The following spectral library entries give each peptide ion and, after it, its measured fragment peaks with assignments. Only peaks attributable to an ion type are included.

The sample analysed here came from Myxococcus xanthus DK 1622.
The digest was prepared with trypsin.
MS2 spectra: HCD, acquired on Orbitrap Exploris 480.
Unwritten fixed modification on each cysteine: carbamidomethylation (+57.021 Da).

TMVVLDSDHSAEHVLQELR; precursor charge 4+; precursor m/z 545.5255
#1 288.203 22% y2
#2 332.163 11% b3
#3 417.245 4% y3
#4 447.764 5% y7^2
#5 507.586 6% y13^3
#6 507.920 7% y13^3 13C
#7 528.280 5% y4-17
#8 583.623 47% y15^3
#9 591.318 5% y10^2
#10 616.643 35% y16^3
#11 649.666 16% y17^3
#12 658.389 46% y5
#13 659.847 25% y11^2
#14 717.359 8% y12^2
#15 717.859 8% y12^2 13C
#16 757.458 21% y6
#17 760.876 23% y13^2
#18 809.385 8% y14-18^2
#19 809.887 10% y14-18^2 13C
#20 818.391 72% y14^2
#21 865.931 11% y15-18^2
#22 866.437 14% y15-18^2 13C
#23 874.933 100% y15^2
#24 894.514 10% y7
#25 924.463 21% y16^2
#26 1023.561 6% y8
#27 1094.602 8% y9
Est. probability: 0.99

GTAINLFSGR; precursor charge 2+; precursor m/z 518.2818
#1 261.160 2% internal-LF
#2 299.172 5% internal-AIN
#3 315.203 7% a4
#4 319.172 17% y3
#5 341.218 2% internal-INL
#6 343.198 3% b4
#7 439.231 4% b5-18
#8 440.216 4% b5-17
#9 449.216 2% y4-17
#10 457.240 2% b5
#11 466.241 44% y4
#12 579.325 32% y5
#13 676.345 7% y6-17
#14 693.368 100% y6
#15 789.430 2% y7-17
#16 806.451 26% y7
#17 877.489 20% y8
Est. probability: 0.99

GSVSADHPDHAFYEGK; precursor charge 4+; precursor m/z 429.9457
#1 258.145 12% internal-VSA
#2 315.171 27% y3-18
#3 333.175 11% y3
#4 400.854 12% y10^3
#5 411.160 21% internal-SADH
#6 426.205 15% y7^2
#7 439.195 11% y11^3
#8 491.885 100% y13^3
#9 496.240 31% y4
#10 532.242 34% y9^2
#11 600.776 27% y10^2
#12 643.305 27% y5
#13 658.283 27% y11^2
#14 693.808 28% y12^2
#15 714.346 25% y6
#16 737.323 63% y13^2
#17 1063.484 34% y9
Est. probability: 0.99

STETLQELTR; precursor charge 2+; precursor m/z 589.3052
#1 258.109 4% internal-QE
#2 276.167 25% y2
#3 300.119 35% b3-18
#4 314.674 4% y5-18^2
#5 318.129 8% b3
#6 343.198 4% internal-TLQ
#7 353.182 11% internal-LQE-18
#8 371.193 8% internal-LQE
#9 380.222 5% y6^2
#10 389.252 24% y3
#11 401.166 22% b4-18
#12 419.178 15% b4
#13 486.257 5% y8-18^2
#14 504.266 4% a5
#15 514.252 8% b5-18
#16 518.294 47% y4
#17 532.259 7% b5
#18 536.788 6% y9-18^2
#19 580.301 18% precursor-18^2
#20 628.344 8% y5-18
#21 629.326 12% y5-17
#22 646.352 100% y5
#23 759.437 64% y6
#24 842.477 4% y7-18
#25 843.458 6% y7-17
#26 860.485 100% y7
#27 971.518 17% y8-18
#28 989.527 81% y8
Est. probability: 0.99

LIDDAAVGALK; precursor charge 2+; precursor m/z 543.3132
#1 260.197 7% y2
#2 388.258 13% y4
#3 487.325 14% y5
#4 558.359 9% y6
#5 629.406 9% y7
#6 744.429 14% y8
#7 859.453 100% y9
#8 972.536 13% y10
Est. probability: 0.99

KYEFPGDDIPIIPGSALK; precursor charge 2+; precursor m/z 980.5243
#1 260.197 7% y2
#2 292.166 8% b2
#3 293.113 5% internal-YE
#4 313.151 8% internal-PGSA
#5 331.233 4% y3
#6 385.135 5% internal-PGDD
#7 403.198 5% b3-18
#8 421.208 12% b3
#9 426.235 9% internal-PGSAL
#10 440.179 5% internal-YEF
#11 475.288 4% y5
#12 498.218 7% internal-PGDDI
#13 540.281 8% a4
#14 550.266 4% b4-18
#15 554.331 4% y6-18
#16 568.277 33% b4
#17 572.340 100% y6
#18 685.424 10% y7
#19 696.887 3% y14^2
#20 837.378 9% b7
#21 895.561 31% y9
#22 896.564 32% y9 13C
#23 952.404 9% b8
#24 953.407 10% b8 13C
#25 1008.653 8% y10
#26 1065.489 17% b9
#27 1066.492 22% b9 13C
#28 1123.670 6% y11
#29 1275.623 6% b11
#30 1295.717 3% y13
#31 1388.719 22% b12
#32 1392.781 28% y14
#33 1539.833 4% y15
Est. probability: 0.99